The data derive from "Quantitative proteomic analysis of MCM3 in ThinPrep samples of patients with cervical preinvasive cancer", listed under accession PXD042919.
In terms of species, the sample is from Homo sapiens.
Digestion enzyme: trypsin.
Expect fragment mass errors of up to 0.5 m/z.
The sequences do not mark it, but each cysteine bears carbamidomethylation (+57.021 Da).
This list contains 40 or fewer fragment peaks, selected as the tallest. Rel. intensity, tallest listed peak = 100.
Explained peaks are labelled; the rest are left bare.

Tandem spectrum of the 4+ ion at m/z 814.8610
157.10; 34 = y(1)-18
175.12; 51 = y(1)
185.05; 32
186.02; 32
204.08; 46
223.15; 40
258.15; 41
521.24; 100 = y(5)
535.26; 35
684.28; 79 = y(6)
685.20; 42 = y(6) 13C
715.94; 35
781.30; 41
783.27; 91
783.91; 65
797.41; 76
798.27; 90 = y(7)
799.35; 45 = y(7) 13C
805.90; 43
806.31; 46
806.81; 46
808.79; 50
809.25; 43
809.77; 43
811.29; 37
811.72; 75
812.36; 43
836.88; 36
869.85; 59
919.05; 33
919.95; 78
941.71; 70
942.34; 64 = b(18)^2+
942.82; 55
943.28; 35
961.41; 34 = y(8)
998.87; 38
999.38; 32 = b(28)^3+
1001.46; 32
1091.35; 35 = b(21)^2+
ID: SSQSSTLSHSNRGSMYDGLADNYNYGTTSR (confidence 90%)
Molecular formula: C132H202N42O53S
Calculated monoisotopic mass: 3255.4123 Da
Error: +0.8 ppm
Explained intensity: 30%
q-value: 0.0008
Protein: Plakophilin-1 (PKP1, Q13835)
Location: 56-85
Species: Homo sapiens
Residues the ladder does not order: S1-G18, L19-D21, G26-T28